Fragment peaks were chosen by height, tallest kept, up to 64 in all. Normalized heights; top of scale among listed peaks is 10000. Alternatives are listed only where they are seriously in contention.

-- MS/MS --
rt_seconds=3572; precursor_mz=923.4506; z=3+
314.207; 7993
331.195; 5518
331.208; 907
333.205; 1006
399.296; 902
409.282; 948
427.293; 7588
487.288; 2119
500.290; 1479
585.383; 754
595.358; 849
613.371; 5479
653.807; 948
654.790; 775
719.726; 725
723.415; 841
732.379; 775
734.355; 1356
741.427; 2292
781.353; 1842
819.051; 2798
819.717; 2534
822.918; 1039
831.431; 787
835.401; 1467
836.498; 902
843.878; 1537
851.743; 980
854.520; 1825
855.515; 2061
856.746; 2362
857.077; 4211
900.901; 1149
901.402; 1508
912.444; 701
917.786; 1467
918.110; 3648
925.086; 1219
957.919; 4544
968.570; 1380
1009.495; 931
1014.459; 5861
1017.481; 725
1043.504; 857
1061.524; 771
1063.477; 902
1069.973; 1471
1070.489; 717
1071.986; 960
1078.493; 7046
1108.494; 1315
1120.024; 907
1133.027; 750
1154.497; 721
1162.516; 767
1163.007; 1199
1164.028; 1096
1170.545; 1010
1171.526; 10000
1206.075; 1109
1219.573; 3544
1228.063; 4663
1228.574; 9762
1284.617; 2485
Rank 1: SIIIWQLNNQHDPTGESTSC(+57.02)GVPSK
Est. probability: 99%
Lower-ranked matches: none found
Monoisotopic mass: 2767.3235 Da
Explained intensity: 79%
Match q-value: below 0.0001
Order taken from the database: S1-I2, Q10-D12, P13-T14, G15-S17, G21-V22, P23-K25
Peak labels: 314.207 b3+, 331.195 y3+, 399.296 a4+, 409.282 b4-H2O+, 427.293 b4+, 487.288 y5+, 595.358 b5-H2O+, 613.371 b5+, 653.807 y13++, 723.415 b6-H2O+, 734.355 y7+, 741.427 b6+, 819.051 y22+++, 835.401 y8+, 836.498 b7-H2O+, 843.878 y16++, 854.520 b7+, 856.746 y23+++, 857.077 y23+++ 13C, 900.901 y17++, 901.402 y17++ 13C, 917.786 parent-NH3+++, 957.919 y18++, 968.570 b8+, 1009.495 b18-NH3++, 1014.459 y19++, 1061.524 b19++, 1069.973 y20-NH3++, 1078.493 y20++, 1108.494 y11+, 1133.027 b20-NH3++, 1162.516 y21-H2O++, 1163.007 y21-NH3++, 1171.526 y21++, 1219.573 b22++, 1228.063 y22++, 1228.574 y22++ 13C, 1284.617 y23++

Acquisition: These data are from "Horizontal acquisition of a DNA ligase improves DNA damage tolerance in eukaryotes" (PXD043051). Species sampled: Adineta vaga. Conditions of this sample: material: whole animal soluble protein extract. The digest was prepared with trypsin. Data were collected on timsTOF Pro.